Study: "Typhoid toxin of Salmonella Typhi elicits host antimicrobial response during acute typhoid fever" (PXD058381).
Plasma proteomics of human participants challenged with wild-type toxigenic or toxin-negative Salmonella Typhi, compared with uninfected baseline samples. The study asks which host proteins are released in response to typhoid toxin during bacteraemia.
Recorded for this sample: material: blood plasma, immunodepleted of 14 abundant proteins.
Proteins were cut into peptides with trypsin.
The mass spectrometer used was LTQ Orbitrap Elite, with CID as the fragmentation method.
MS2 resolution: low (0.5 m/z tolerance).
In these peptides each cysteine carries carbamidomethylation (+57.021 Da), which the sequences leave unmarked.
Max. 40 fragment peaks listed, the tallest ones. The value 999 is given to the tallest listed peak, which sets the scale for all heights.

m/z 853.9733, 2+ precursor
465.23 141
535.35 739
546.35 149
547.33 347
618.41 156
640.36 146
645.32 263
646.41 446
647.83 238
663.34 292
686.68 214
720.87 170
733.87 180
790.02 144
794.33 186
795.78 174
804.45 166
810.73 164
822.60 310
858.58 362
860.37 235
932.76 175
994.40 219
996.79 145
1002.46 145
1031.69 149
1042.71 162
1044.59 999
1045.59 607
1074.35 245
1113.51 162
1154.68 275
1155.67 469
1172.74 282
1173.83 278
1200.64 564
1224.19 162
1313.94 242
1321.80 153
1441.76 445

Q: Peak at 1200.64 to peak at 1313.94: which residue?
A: The gap is 113.30, which matches leucine or isoleucine (L/I), residue mass 113.08.

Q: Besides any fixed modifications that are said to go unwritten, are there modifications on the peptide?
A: No reportable modification.

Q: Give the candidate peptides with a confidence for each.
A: QHQLGVWPLLPGSFK
Chance of being right: 99%

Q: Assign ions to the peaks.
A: {"535.35": "y5", "546.35": "b5-H2O", "547.33": "b5-NH3", "645.32": "b6-H2O", "646.41": "b6-NH3", "663.34": "b6", "790.02": "y14 2+", "858.58": "y8", "1042.71": "b9-NH3", "1044.59": "y9", "1045.59": "y9 isotope", "1154.68": "b10-H2O", "1155.67": "b10-NH3", "1172.74": "b10", "1200.64": "y11", "1313.94": "y12", "1441.76": "y13"}